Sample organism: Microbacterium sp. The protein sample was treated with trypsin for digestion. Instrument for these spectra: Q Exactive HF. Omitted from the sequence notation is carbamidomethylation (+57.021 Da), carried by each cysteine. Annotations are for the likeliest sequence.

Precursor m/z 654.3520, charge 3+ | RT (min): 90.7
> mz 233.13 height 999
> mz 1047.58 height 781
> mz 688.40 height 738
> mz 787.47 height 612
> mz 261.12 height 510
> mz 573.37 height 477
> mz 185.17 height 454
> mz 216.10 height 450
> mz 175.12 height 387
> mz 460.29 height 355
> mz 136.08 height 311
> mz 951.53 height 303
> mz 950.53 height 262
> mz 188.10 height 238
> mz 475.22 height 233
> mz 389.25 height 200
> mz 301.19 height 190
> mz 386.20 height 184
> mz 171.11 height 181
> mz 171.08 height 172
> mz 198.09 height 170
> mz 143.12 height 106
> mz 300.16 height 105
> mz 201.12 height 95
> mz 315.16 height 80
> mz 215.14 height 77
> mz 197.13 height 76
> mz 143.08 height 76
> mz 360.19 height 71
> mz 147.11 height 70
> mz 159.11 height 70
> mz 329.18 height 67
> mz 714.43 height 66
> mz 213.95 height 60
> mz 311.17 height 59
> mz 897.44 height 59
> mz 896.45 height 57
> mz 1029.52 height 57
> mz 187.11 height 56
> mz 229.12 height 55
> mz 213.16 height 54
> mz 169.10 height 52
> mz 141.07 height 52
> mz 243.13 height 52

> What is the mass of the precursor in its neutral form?
1960.034 Da, which is the difference m/z − 1.00728 multiplied by 3.

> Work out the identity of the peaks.
175.12 is y1, 389.25 is y3, 460.29 is y4, 573.37 is y5, 688.40 is y6, 787.47 is y7, 950.53 is y8, 1047.58 is y9, 216.10 is b2, 329.18 is b3, 386.20 is b4, 198.09 is b2-H2O, 311.17 is b3-H2O, 896.45 is b10-H2O, 897.44 is b10-NH3, 188.10 is a2, 301.19 is a3, 143.12 is int LG-CO, 169.10 is int AP, 171.11 is int LG, 197.13 is int TL-H2O, 201.12 is int DL-CO, 215.14 is int TL, 229.12 is int DL, 233.13 is int PY-CO, 243.13 is int IE, 261.12 is int PY, 300.16 is int GIE, 360.19 is int PYV, 475.22 is int PYVD, 136.08 is Y immonium, 951.53 is y8 13C

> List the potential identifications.
1. NTLGIEASGAPYVDLATLR (0.99)

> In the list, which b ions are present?
b2, b3 and b4.

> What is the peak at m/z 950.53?
m/z 950.53 is assigned as y8, that is, the last 8 residues (YVDLATLR), charge 1+.